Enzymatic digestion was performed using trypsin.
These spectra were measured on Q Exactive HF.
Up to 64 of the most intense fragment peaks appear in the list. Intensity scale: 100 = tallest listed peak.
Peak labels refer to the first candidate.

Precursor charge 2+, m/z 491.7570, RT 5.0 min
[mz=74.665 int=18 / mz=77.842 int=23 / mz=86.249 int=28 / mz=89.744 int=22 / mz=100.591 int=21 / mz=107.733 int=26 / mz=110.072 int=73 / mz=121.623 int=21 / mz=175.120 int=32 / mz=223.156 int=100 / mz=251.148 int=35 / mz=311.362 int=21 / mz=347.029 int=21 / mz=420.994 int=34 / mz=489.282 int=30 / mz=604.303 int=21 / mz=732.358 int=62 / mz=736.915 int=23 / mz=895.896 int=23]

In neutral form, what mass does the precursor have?
It comes to 981.499 Da, via (m/z − 1.00728) × 2.

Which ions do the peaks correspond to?
  175.120 y1 +R
  489.282 y5
  604.303 y6 +D
  732.358 y7 +Q
  251.148 b2 +HI
  223.156 a2
  110.072 Imm-H

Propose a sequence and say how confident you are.
HIQDASGVR [almost certain]